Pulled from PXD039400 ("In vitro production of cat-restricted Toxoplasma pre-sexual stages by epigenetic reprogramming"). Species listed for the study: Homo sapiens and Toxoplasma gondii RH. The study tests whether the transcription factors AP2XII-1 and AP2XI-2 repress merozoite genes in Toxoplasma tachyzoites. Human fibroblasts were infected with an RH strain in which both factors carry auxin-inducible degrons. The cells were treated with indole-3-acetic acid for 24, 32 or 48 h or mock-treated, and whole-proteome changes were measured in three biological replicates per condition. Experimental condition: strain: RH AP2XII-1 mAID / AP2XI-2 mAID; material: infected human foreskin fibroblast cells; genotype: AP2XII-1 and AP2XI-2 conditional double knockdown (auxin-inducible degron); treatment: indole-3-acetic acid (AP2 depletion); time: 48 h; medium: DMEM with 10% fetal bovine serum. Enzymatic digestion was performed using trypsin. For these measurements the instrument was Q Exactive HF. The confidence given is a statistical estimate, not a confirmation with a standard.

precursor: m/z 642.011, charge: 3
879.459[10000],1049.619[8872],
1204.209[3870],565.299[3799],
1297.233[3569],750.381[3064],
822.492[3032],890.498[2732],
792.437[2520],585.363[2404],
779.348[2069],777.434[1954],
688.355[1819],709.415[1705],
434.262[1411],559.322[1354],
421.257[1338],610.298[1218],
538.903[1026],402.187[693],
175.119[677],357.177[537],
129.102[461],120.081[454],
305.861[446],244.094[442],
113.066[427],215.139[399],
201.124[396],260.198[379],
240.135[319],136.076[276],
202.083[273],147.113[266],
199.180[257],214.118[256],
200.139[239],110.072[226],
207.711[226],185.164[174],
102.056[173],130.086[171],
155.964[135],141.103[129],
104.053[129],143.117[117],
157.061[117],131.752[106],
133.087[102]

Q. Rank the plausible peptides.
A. TLKEILESMSNIMSSIK
Confidence in the match: 0.99

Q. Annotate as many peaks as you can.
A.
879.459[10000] y8,1049.619[8872] none,
1204.209[3870] none,565.299[3799] y5,
1297.233[3569] none,750.381[3064] none,
822.492[3032] none,890.498[2732] none,
792.437[2520] y7,585.363[2404] b5,
779.348[2069] none,777.434[1954] none,
688.355[1819] none,709.415[1705] none,
434.262[1411] y4,559.322[1354] none,
421.257[1338] none,610.298[1218] none,
538.903[1026] none,402.187[693] none,
175.119[677] none,357.177[537] none,
129.102[461] y1-H2O,120.081[454] none,
305.861[446] none,244.094[442] none,
113.066[427] none,215.139[399] b2,
201.124[396] none,260.198[379] y2,
240.135[319] none,136.076[276] none,
202.083[273] none,147.113[266] y1,
199.180[257] none,214.118[256] none,
200.139[239] none,110.072[226] none,
207.711[226] none,185.164[174] none,
102.056[173] imm(E),130.086[171] y1-NH3,
155.964[135] none,141.103[129] none,
104.053[129] imm(M),143.117[117] none,
157.061[117] none,131.752[106] none,
133.087[102] none

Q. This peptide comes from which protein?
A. ATPase, putative (BN1205_079010, A0A125YQA3, Toxoplasma gondii), residues 589 to 605.

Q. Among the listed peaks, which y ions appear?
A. y1, y2, y4, y5, y7 and y8.

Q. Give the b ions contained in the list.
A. b2 and b5.

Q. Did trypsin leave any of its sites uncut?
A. Count: 1. Location: after K3.